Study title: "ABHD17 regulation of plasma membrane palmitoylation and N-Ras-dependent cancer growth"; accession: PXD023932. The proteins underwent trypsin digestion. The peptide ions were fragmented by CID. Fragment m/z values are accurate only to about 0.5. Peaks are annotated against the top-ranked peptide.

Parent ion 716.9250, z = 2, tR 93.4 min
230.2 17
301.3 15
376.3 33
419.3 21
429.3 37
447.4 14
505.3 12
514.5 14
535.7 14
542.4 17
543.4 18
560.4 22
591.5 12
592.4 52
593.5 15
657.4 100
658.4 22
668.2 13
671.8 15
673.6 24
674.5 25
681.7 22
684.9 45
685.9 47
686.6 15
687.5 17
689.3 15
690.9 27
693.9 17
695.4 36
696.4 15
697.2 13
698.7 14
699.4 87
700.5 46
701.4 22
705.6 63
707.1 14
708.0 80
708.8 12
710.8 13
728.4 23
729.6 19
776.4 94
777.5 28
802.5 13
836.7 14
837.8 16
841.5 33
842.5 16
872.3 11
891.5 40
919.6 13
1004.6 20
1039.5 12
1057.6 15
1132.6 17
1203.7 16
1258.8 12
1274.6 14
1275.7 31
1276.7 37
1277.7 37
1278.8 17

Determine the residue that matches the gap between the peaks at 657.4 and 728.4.
The residue mass of alanine (A) is 71.0, which matches the gap of 71.0.

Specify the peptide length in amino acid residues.
Its length is 9 residues.

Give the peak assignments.
  376.3 y1
  505.3 y2
  592.4 y3
  705.6 y4
  776.4 y5
  891.5 y6
  1004.6 y7
  1132.6 y8
  301.3 b1
  429.3 b2
  542.4 b3
  657.4 b4
  728.4 b5
  841.5 b6
  1057.6 b8
  1039.5 b8-H2O
  514.5 a3
  708.0 p-H2O++
  593.5 y3 iso1
  658.4 b4 iso1
  777.5 y5 iso1
  842.5 b6 iso1

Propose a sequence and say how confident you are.
(+229.16)-AQLDAISEK(+229.16), 0.99

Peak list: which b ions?
b1, b2, b3, b4, b5, b6 and b8.

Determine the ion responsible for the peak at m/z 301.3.
Ion b1 is the peak at m/z 301.3: the first residue (A), charge 1+.

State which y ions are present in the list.
y1, y2, y3, y4, y5, y6, y7 and y8.